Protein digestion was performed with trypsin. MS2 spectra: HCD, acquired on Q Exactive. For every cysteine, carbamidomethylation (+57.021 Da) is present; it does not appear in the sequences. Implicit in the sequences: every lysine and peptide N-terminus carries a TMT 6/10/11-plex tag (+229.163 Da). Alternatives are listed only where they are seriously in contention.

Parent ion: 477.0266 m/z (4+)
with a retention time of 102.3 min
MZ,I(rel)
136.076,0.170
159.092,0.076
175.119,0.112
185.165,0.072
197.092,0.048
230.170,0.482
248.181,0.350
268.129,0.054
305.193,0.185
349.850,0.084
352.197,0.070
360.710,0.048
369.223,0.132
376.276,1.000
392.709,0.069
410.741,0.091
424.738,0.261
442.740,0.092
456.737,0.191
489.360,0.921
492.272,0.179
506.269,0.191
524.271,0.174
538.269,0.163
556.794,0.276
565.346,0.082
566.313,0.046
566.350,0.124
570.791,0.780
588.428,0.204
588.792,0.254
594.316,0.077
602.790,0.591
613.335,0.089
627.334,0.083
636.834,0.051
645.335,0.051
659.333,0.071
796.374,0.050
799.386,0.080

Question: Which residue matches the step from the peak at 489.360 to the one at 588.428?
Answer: The residue mass of valine (V) is 99.068, which matches the gap of 99.068.

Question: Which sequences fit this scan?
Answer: RNHM[+15.9949]QYEIVIK
Probability correct: 0.99

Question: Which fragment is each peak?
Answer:
136.076	Imm-Y
230.170	cleaved tag
352.197	y9⁴⁺
376.276	y1
392.709	b4²⁺
456.737	b5²⁺
489.360	y2
538.269	b6²⁺
588.428	y3
602.790	b7²⁺
659.333	b8²⁺